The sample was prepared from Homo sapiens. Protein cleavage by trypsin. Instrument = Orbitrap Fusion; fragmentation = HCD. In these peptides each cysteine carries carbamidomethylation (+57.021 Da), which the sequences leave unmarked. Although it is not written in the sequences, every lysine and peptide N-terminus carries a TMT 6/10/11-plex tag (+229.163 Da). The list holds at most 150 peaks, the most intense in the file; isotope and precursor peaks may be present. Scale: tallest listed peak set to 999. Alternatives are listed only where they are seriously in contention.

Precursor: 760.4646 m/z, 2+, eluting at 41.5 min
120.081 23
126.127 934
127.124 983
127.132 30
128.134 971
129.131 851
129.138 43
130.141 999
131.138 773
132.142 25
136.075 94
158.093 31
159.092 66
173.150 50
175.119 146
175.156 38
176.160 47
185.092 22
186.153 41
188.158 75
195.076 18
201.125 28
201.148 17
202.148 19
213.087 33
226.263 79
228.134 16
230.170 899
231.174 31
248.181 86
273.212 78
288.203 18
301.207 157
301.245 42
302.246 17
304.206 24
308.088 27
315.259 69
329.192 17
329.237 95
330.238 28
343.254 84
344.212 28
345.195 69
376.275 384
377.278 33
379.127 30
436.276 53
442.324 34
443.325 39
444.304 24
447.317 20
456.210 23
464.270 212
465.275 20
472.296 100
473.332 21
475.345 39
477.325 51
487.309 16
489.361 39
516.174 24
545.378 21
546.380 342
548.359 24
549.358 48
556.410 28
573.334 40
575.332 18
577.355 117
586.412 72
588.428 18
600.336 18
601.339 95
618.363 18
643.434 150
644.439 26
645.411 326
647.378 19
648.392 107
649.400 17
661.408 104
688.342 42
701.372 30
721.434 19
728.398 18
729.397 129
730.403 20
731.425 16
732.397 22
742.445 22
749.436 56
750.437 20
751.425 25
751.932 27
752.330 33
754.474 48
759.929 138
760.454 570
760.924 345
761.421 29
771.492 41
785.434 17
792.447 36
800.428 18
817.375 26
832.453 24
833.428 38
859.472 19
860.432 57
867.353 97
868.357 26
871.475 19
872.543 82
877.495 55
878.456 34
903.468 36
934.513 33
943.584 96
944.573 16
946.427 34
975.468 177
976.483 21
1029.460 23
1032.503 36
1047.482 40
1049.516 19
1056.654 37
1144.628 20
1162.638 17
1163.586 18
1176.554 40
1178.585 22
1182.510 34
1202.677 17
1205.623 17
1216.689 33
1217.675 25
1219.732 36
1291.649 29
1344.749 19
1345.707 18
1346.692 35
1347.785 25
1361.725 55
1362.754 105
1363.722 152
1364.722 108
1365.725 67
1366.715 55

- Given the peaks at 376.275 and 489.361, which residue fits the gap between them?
  Difference 113.086, in line with leucine or isoleucine (L/I) (residue mass 113.084).

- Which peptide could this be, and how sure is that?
  AYIATQGPLK - 99%

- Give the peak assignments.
  - y1+, 376.275
- y2+, 489.361
- y3+, 586.412
- y4+, 643.434
- y5+, 771.492
- y6+, 872.543
- y7+, 943.584
- y7++, 472.296
- y8+, 1056.654
- y9+, 1219.732
- b1+, 301.207
- b2+, 464.270
- b3+, 577.355
- b4+, 648.392
- b5+, 749.436
- b6+, 877.495
- b7+, 934.513
- y5-NH3+, 754.474
- b5-H2O+, 731.425
- a1+, 273.212
- a2+, 436.276
- a3+, 549.358
- Y immonium, 136.075
- intact tag, 230.170
- reporter ion, 126.127
- reporter ion, 127.124
- reporter ion, 127.132
- reporter ion, 128.134
- reporter ion, 129.131
- reporter ion, 129.138
- reporter ion, 130.141
- reporter ion, 131.138
- reporter ion isotope, 132.142
- intact tag isotope, 231.174
- y1+ isotope, 377.278
- b2+ isotope, 465.275
- y4+ isotope, 644.439
- b4+ isotope, 649.400
- b5+ isotope, 750.437

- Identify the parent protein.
  Receptor-type tyrosine-protein phosphatase gamma (PTPRG, P23470), residues 920 to 929.